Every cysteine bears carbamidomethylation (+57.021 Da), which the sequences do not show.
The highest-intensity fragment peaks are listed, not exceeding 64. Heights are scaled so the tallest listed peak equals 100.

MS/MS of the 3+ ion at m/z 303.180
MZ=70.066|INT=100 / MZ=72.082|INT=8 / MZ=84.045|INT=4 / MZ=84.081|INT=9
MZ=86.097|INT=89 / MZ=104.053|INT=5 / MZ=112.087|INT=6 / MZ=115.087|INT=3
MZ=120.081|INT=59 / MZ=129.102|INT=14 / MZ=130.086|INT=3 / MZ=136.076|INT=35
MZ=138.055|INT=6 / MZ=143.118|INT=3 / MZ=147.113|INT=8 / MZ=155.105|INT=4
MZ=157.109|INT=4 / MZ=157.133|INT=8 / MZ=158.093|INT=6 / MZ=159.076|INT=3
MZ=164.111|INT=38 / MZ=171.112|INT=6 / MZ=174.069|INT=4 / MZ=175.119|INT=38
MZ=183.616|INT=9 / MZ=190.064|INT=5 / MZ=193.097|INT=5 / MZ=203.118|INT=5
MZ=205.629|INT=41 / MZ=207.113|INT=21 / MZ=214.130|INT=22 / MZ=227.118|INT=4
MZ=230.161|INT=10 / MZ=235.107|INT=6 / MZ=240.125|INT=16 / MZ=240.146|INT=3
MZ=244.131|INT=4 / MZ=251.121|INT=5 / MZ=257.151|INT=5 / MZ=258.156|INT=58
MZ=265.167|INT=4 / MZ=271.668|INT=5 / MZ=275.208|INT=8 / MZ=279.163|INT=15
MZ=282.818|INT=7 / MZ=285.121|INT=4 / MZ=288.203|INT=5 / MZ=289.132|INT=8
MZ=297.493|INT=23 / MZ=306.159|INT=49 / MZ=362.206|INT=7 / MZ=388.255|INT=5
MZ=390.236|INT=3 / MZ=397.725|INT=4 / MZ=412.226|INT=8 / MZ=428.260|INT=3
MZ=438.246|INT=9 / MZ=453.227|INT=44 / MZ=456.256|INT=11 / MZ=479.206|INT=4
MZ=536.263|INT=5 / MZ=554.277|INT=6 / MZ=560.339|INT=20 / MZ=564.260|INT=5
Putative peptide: LAYGLDKK (prob. 0.85)
Modifications: none
Calculated monoisotopic mass: 906.5175 Da
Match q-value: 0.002
Measured neutral mass: 906.518 Da
Order not fixed by the main ion series: G4-L5
Identified fragments:
MZ=70.066|INT=100 unassigned / MZ=72.082|INT=8 unassigned / MZ=84.045|INT=4 unassigned / MZ=84.081|INT=9 immonium K-17
MZ=86.097|INT=89 immonium L/I / MZ=104.053|INT=5 unassigned / MZ=112.087|INT=6 unassigned / MZ=115.087|INT=3 unassigned
MZ=120.081|INT=59 unassigned / MZ=129.102|INT=14 y1-18 / MZ=130.086|INT=3 y1-17 / MZ=136.076|INT=35 immonium Y
MZ=138.055|INT=6 unassigned / MZ=143.118|INT=3 unassigned / MZ=147.113|INT=8 y1 / MZ=155.105|INT=4 unassigned
MZ=157.109|INT=4 unassigned / MZ=157.133|INT=8 a2 / MZ=158.093|INT=6 unassigned / MZ=159.076|INT=3 unassigned
MZ=164.111|INT=38 unassigned / MZ=171.112|INT=6 unassigned / MZ=174.069|INT=4 unassigned / MZ=175.119|INT=38 unassigned
MZ=183.616|INT=9 unassigned / MZ=190.064|INT=5 unassigned / MZ=193.097|INT=5 unassigned / MZ=203.118|INT=5 unassigned
MZ=205.629|INT=41 unassigned / MZ=207.113|INT=21 unassigned / MZ=214.130|INT=22 unassigned / MZ=227.118|INT=4 unassigned
MZ=230.161|INT=10 unassigned / MZ=235.107|INT=6 unassigned / MZ=240.125|INT=16 unassigned / MZ=240.146|INT=3 unassigned
MZ=244.131|INT=4 unassigned / MZ=251.121|INT=5 unassigned / MZ=257.151|INT=5 unassigned / MZ=258.156|INT=58 unassigned
MZ=265.167|INT=4 unassigned / MZ=271.668|INT=5 y5-18^2 / MZ=275.208|INT=8 y2 / MZ=279.163|INT=15 unassigned
MZ=282.818|INT=7 unassigned / MZ=285.121|INT=4 unassigned / MZ=288.203|INT=5 unassigned / MZ=289.132|INT=8 unassigned
MZ=297.493|INT=23 unassigned / MZ=306.159|INT=49 unassigned / MZ=362.206|INT=7 y6^2 / MZ=388.255|INT=5 unassigned
MZ=390.236|INT=3 y3 / MZ=397.725|INT=4 y7^2 / MZ=412.226|INT=8 unassigned / MZ=428.260|INT=3 unassigned
MZ=438.246|INT=9 unassigned / MZ=453.227|INT=44 unassigned / MZ=456.256|INT=11 unassigned / MZ=479.206|INT=4 unassigned
MZ=536.263|INT=5 unassigned / MZ=554.277|INT=6 unassigned / MZ=560.339|INT=20 y5 / MZ=564.260|INT=5 unassigned

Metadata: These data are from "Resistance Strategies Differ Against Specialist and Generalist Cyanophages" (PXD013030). Experimental condition: organism: Synechococcus; treatment: uninfected. Cleaved with trypsin. Spectra were acquired by HCD fragmentation; the instrument was Q Exactive.